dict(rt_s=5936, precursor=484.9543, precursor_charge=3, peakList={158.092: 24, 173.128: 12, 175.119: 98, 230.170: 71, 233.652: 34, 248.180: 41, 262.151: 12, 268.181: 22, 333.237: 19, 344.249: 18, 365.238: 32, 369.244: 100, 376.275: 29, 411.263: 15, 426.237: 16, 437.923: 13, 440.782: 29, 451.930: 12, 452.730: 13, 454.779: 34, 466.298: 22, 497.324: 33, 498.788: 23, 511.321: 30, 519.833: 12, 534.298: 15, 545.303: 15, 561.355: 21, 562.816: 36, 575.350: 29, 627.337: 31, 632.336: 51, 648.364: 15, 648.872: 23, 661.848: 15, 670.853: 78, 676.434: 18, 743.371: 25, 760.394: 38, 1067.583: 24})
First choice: (tmt)-RPPLQSLQER [secure, 99%]
Modified residues: a TMT 6/10/11-plex tag on the N-terminus
Calculated monoisotopic mass: 1451.8412 Da
Matched intensity: 47%
Bond coverage: 7 of 9
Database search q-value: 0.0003
Source protein: Rho GTPase-activating protein 9 (ARHGAP9, Q9BRR9)
Measured neutral mass: 1451.841 Da
Peak assignments: [(158.092, "y1-17"), (175.119, "y1"), (230.170, "tag ion"), (233.652, "b2-17(2+)"), (411.263, "b5(2+)"), (426.237, "int PLQS"), (454.779, "b6(2+)"), (466.298, "b2-17"), (511.321, "b7(2+)"), (534.298, "y9(2+)"), (545.303, "y4"), (575.350, "b8(2+)"), (632.336, "y5"), (676.434, "b4-17"), (743.371, "y6-17"), (760.394, "y6"), (1067.583, "y9")]

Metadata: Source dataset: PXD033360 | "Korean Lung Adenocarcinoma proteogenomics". The analysed material came from Homo sapiens. Sample conditions: material: lung tissue; clinical group: never-smoker lung adenocarcinoma without EGFR or ALK alteration; extract: tryptic peptides, high-pH reversed-phase fraction, global proteome; fraction: 18. The digestion used trypsin. These are HCD spectra acquired on Q Exactive.